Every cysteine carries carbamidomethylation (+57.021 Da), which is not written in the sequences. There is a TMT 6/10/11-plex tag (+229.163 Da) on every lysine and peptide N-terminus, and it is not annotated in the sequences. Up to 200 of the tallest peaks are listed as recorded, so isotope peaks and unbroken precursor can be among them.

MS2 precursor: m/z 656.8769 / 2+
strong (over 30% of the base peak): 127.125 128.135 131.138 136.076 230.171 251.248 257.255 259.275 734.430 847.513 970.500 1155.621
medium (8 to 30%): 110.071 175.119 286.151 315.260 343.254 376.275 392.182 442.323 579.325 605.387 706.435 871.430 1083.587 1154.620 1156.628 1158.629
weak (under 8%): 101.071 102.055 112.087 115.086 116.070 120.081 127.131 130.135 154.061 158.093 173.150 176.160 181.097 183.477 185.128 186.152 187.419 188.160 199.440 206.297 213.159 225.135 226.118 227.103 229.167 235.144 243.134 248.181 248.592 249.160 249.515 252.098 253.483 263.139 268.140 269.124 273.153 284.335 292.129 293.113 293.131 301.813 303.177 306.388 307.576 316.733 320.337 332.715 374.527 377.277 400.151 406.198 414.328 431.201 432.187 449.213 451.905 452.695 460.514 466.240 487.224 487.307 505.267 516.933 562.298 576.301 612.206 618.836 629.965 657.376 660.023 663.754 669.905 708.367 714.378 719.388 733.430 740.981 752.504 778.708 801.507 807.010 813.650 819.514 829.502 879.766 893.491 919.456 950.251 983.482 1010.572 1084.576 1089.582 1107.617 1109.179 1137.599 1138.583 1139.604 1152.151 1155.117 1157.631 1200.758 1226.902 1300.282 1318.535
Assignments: 175.119 y1 +R; 303.177 y2 +Q; 466.240 y3 +Y; 579.325 y4 +L; 708.367 y5 +E; 871.430 y6 +Y; 970.500 y7 +V; 343.254 b1 +I; 442.323 b2 +V; 605.387 b3 +Y; 734.430 b4 +E; 847.513 b5 +L; 1010.572 b6 +Y; 158.093 y1-NH3; 286.151 y2-NH3; 449.213 y3-NH3; 562.298 y4-NH3; 829.502 b5-H2O; 315.260 a1; 414.328 a2; 706.435 a4; 819.514 a5; 392.182 VYE internal; 406.198 YEL internal; 505.267 VYEL internal; 101.071 imm(Q); 102.055 imm(E); 112.087 imm(R-NH3); 136.076 imm(Y); 230.171 intact tag; 127.125 reporter ion; 127.131 reporter ion; 128.135 reporter ion; 130.135 reporter ion; 131.138 reporter ion
Assignment: IVYELYQR
Probability correct: 0.99
Precursor mass error: +0.2 ppm
Intensity explained: 53%
Cleavages seen: 7 of 7
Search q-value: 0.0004
Residues whose order the peaks leave open: none

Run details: The sample was obtained from Mytilus galloprovincialis. Conditions of this sample: run type: fraction series; material: gills; mixed conditions: control, solvent control (acetone) and TDCPP 10 µg/L at 7 and 28 days; extract: high pH reversed-phase peptide fraction; fraction: fraction 5. The sample was digested using trypsin. For these measurements the instrument was LTQ Orbitrap Elite.